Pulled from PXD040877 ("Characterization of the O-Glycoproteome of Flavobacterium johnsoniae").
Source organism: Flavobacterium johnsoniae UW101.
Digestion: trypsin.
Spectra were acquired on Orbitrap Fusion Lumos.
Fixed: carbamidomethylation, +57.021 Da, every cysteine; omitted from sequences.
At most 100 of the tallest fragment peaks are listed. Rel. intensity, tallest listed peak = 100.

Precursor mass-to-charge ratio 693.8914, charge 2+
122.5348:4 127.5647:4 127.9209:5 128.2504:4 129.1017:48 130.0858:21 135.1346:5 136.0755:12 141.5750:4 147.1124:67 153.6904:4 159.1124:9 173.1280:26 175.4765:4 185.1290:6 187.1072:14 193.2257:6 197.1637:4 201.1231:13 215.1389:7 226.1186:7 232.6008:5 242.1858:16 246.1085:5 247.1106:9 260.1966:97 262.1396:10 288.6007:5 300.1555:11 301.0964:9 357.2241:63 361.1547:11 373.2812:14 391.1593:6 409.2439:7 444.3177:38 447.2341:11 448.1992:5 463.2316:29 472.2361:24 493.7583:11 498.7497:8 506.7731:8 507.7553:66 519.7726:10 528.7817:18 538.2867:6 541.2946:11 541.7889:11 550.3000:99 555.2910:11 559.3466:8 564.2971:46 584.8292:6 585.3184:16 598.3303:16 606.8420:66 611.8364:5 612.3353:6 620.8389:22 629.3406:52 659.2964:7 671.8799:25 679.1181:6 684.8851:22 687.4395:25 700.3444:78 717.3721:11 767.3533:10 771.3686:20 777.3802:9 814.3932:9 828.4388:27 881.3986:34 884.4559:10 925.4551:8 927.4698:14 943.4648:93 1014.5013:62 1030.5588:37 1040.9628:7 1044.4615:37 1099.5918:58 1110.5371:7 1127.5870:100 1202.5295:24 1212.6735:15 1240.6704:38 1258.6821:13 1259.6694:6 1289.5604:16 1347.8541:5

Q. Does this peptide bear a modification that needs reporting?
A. None to report.

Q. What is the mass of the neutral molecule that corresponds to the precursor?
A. It is 1385.768 Da, since (m/z − 1.00728) × 2 gives that value.

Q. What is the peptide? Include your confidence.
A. TVRPMDKDAILK (99%)

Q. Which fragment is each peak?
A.
- 129.10: y1-H2O
- 130.09: y1-NH3
- 147.11: y1
- 173.13: a2
- 185.13: internal-AI
- 201.12: b2
- 242.19: y2-H2O
- 260.20: y2
- 300.16: internal-DAI
- 357.22: b3
- 373.28: y3
- 444.32: y4
- 463.23: b8-H2O^2
- 472.24: b8^2
- 498.75: b9-H2O^2
- 506.77: y9-H2O^2
- 507.76: b9^2
- 555.29: b10-H2O^2
- 559.35: y5
- 564.30: b10^2
- 584.83: y10-H2O^2
- 585.32: b5
- 611.84: b11-H2O^2
- 612.34: b11-H2O^2+i
- 620.84: b11^2
- 684.89: parent-H2O^2
- 687.44: y6
- 700.34: b6
- 828.44: b7
- 925.46: b8-H2O
- 943.46: b8
- 1014.50: b9
- 1030.56: y9
- 1099.59: a10
- 1127.59: b10
- 1212.67: a11
- 1240.67: b11
Probably mixed in: VSGTYNNDEYVK, charge 2, m/z 694.82; its peaks: b2 187.11, y3 409.24, y4 538.29, y6 767.35, y7 881.40, y8 1044.46, y10 1202.53, y11 1289.56